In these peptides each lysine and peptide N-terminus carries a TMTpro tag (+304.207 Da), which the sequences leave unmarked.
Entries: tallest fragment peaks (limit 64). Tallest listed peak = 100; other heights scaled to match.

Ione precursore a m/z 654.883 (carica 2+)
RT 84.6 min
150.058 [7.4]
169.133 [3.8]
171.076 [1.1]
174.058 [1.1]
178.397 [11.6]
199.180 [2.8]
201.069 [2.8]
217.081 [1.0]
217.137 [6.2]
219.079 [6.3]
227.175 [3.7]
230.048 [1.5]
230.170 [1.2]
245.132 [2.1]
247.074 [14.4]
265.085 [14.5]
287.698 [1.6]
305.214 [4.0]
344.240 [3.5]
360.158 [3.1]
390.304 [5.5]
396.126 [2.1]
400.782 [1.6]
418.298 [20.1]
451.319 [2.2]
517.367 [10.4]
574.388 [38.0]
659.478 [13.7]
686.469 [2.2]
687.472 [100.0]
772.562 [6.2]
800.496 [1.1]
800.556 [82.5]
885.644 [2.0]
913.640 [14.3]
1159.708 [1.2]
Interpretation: IVGLLLMDM, probability 99%
Intensity explained: 89%; Bond coverage: 8 of 8; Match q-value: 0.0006; From protein: Inner kinetochore subunit MHF2 (MHF2, Q3E829); Taxon: Saccharomyces cerevisiae; Observed mass: 1307.751 Da
Peaks accounted for: 687.472: b4+; 800.556: b5+; 574.388: b3+; 418.298: b1+; 265.085: y2+; 247.074: y2-H2O+; 913.640: b6+; 659.478: a4+; 517.367: b2+; 150.058: y1+; 217.137: internal LM-CO; 772.562: a5+; 390.304: a1+; 305.214: cleaved tag; 227.175: internal LL; 360.158: internal LMD; 199.180: internal LL-CO; 396.126: y3+; 245.132: internal LM; 885.644: a6+; 1159.708: b8+

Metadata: The sample derives from Saccharomyces cerevisiae. The proteins had been digested by trypsin. Precursors were fragmented using HCD.